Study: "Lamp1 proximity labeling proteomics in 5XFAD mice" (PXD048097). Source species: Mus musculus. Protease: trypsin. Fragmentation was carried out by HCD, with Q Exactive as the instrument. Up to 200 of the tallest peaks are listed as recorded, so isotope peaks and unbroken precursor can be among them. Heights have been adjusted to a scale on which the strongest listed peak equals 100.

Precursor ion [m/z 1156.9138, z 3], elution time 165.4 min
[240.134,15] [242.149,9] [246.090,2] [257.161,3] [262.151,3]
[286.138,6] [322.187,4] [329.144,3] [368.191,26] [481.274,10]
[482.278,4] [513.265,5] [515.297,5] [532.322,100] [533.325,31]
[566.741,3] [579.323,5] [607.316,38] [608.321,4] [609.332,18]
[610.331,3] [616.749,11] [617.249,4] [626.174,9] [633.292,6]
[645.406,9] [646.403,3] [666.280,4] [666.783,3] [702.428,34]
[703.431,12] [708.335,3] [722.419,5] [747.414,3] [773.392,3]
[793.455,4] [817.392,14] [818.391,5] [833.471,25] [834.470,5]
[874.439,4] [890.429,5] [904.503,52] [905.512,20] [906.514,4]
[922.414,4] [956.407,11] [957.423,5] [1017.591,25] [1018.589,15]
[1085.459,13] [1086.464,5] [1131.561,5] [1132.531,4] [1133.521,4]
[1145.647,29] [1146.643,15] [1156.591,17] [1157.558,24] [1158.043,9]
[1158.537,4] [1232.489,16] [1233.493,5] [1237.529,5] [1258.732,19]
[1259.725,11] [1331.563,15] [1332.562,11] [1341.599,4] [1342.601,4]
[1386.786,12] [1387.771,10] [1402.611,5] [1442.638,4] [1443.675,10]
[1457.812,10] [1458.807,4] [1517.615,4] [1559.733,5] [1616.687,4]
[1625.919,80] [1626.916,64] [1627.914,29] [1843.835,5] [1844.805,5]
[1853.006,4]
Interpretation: LQVEHPC(+47.98)TEM(+15.99)VADVNLPAAQLQIAMGIPLFR (confidence 85%)
Mass error: -1.6 ppm
Share of listed intensity explained: 82%
Bond coverage: 21 of 30
Taxon: Mus musculus
Residues the ladder does not order: L1-Q2, V3-H5, P6-T8, N15-L16, P17-A18, P28-L29, F30-R31
Fragment annotation: 240.134 int. PAA, 242.149 b2, 286.138 int. VAD, 322.187 y2, 329.144 int. DVN, 368.191 int. PAAQ, 481.274 int. PAAQL, 482.278 int. PAAQL iso1, 515.297 y4-NH3, 532.322 y4, 533.325 y4 iso1, 579.323 a5, 607.316 b5, 608.321 b5 iso1, 609.332 int. PAAQLQ, 610.331 int. PAAQLQ iso1, 616.749 b10++, 617.249 b10++ iso1, 626.174 int. PC(+47.98)TEM(+15.99), 645.406 y5, 646.403 y5 iso1, 666.280 b11++, 666.783 b11++ iso1, 702.428 y6, 703.431 y6 iso1, 833.471 y7, 834.470 y7 iso1, 904.503 y8, 905.512 y8 iso1, 906.514 y8 iso2, 922.414 b16++, 956.407 b8, 1017.591 y9, 1018.589 y9 iso1, 1085.459 b9, 1086.464 b9 iso1, 1145.647 y10, 1146.643 y10 iso1, 1232.489 b10, 1233.493 b10 iso1, 1258.732 y11, 1259.725 y11 iso1, 1331.563 b11, 1332.562 b11 iso1, 1386.786 y12, 1402.611 b12, 1457.812 y13, 1458.807 y13 iso1, 1517.615 b13, 1616.687 b14, 1625.919 y15, 1626.916 y15 iso1, 1627.914 y15 iso2, 1843.835 b16